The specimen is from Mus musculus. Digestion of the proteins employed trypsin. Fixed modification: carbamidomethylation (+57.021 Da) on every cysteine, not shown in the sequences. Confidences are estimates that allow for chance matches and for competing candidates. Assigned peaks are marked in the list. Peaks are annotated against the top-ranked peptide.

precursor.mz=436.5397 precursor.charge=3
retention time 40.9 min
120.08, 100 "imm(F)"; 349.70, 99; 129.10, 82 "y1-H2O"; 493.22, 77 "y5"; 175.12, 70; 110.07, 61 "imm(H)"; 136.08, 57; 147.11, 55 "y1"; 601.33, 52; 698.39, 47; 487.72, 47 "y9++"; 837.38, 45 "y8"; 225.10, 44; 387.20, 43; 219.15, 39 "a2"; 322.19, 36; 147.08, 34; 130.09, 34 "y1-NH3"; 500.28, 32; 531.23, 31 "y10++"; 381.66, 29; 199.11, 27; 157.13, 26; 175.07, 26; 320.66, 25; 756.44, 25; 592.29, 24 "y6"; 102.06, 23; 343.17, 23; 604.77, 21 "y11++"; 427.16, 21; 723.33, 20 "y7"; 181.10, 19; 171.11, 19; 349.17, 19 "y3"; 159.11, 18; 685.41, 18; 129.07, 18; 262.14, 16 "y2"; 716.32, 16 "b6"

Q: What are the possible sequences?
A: VFSHNMVGSSDK, probability 99%

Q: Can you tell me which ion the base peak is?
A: That's imm(F) at m/z 120.08, in other words the immonium ion of phenylalanine.

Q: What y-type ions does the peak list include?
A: y1, y2, y3, y5, y6, y7, y8, y9, y10 and y11.

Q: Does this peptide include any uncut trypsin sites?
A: No missed cleavages.